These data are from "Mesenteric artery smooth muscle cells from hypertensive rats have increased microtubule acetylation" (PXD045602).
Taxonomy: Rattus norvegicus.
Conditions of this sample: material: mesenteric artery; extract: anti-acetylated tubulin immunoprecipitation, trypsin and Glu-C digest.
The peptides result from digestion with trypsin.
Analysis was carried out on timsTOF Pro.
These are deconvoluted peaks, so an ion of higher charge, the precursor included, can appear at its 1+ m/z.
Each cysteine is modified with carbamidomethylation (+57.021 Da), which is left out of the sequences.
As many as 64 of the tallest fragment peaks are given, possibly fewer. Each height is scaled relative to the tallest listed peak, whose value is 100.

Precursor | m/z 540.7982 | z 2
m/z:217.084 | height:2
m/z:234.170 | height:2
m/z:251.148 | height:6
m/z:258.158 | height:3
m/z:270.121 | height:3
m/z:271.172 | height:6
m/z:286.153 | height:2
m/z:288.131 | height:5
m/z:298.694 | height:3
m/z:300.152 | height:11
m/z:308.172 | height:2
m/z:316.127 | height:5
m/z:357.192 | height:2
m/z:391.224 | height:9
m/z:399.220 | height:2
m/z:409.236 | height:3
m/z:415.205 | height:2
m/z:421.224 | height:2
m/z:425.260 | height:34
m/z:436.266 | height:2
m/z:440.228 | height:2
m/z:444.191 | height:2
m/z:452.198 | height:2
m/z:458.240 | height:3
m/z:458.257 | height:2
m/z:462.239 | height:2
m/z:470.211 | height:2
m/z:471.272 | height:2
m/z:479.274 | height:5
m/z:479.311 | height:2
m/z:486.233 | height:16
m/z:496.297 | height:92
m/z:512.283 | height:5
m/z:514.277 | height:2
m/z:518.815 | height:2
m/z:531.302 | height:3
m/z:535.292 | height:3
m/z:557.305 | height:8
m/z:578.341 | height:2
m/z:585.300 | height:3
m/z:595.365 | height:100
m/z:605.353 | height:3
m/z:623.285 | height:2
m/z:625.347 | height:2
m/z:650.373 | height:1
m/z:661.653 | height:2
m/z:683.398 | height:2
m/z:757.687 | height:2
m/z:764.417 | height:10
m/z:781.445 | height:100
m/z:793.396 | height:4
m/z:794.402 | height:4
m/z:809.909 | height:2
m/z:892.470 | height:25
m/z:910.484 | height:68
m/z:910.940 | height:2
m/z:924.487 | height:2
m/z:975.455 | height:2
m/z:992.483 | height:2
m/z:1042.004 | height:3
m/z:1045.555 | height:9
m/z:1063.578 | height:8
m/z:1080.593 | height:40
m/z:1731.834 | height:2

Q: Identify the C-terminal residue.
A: Arginine, R.

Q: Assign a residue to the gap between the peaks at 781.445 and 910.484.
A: The spacing of 129.039 matches glutamate (E), whose residue mass is 129.043.

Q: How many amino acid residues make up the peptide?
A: Residue count: 9.

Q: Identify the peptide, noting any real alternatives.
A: GLEWVAHIR
Confidence: secure, 99%
Other possibilities: none in contention

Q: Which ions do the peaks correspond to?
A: y3 at 425.260 | y4 at 496.297 | y5 at 595.365 | y6 at 781.445 | y6²⁺ at 391.224 | y7 at 910.484 | y8²⁺ at 512.283 | b3 at 300.152 | b4 at 486.233 | b5 at 585.300 | b7 at 793.396 | y2-NH3 at 271.172 | y4-NH3 at 479.274 | y5-NH3 at 578.341 | y6-NH3 at 764.417 | y7-H2O at 892.470 | a4 at 458.240 | a5 at 557.305 | parent at 1080.593 | internal-HI at 251.148 | internal-WV-CO at 258.158 | internal-WV at 286.153 | internal-EW-CO at 288.131 | internal-VAH at 308.172 | internal-EW at 316.127 | internal-WVA at 357.192